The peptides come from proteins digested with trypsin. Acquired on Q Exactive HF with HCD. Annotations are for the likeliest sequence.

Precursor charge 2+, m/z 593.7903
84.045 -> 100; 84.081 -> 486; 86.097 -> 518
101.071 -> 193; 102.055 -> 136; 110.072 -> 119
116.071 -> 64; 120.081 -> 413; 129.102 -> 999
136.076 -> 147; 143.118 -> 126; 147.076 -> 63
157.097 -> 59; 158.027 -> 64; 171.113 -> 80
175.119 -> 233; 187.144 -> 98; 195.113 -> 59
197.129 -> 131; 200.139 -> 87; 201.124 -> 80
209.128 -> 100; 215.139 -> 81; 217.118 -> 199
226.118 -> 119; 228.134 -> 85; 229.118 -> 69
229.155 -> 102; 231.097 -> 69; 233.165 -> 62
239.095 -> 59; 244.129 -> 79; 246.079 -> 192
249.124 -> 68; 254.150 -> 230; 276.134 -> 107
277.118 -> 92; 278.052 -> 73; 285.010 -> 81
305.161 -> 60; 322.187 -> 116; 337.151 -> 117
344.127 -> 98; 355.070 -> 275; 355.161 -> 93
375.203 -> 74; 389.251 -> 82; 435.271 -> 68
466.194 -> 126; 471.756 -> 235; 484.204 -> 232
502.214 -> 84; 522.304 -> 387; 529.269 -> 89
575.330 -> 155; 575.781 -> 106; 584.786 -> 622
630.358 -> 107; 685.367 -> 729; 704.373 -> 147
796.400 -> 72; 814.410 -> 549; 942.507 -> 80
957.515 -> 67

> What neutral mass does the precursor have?
Neutral mass = 2 × (m/z − 1.00728) = 1185.566 Da.

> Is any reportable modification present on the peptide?
None.

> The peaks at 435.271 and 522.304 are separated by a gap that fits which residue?
Subtraction gives 87.033, which matches the residue mass of serine (S) (87.032).

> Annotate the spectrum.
{"y5": 685.37, "p-18^2+": 584.79, "y6": 814.41, "immonium L/I": 86.10, "immonium K-17": 84.08, "immonium F": 120.08, "y4": 522.30, "y7^2+": 471.76, "y1": 175.12, "b4-18": 484.20, "immonium Y": 136.08, "a1": 102.06, "y2": 322.19, "immonium E-18": 84.05, "b3-18": 355.16, "y8^2+": 529.27, "b4": 502.21, "y7": 942.51, "internal-SI": 201.12, "internal-DK": 244.13, "y6-18": 796.40, "y3": 435.27, "y2-17": 305.16}

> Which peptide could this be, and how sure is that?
{"EDKEYSIFR": "99%"}

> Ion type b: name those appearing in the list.
b4.